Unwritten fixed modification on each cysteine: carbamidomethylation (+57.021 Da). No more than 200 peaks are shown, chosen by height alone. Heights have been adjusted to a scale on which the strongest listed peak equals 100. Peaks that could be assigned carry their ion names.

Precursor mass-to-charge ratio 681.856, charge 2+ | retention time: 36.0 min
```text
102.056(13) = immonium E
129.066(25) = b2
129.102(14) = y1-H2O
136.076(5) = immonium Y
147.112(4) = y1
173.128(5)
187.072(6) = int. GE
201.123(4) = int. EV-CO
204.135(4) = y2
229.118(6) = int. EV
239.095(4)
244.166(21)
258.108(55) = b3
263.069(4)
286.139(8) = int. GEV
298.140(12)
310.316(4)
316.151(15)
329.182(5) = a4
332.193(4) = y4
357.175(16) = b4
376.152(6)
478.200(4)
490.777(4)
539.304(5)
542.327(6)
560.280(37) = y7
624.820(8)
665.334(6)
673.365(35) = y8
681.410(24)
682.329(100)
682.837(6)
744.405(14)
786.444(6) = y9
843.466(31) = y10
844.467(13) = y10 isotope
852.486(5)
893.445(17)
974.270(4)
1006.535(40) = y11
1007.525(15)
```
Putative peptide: AGEVYGLLGGNGAGK
Conf.: 99%
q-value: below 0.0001; Source protein: ABC transporter, ATP-binding protein (CCNA_01586, A0A0H3C8C0); Position in protein: 31-45; Order not fixed by the main ion series: A1-G2, G9-N11, G12-A13

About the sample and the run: The specimen is from Caulobacter vibrioides. The study maps protein interaction partners of the cell-division regulator DipM and its autolysin targets in Caulobacter crescentus by crosslinking co-immunoprecipitation and mass spectrometry. These runs belong to the SdpA-FLAG bait experiment, in which the FLAG-tagged lytic transglycosylase SdpA is compared with an untagged SdpA control strain. Recorded for this sample: strain: NA1000 derivative; material: cells; extract: anti-FLAG co-immunoprecipitation after formaldehyde crosslinking. The protease used was trypsin. Acquisition details: instrument Q Exactive Plus, fragmentation HCD.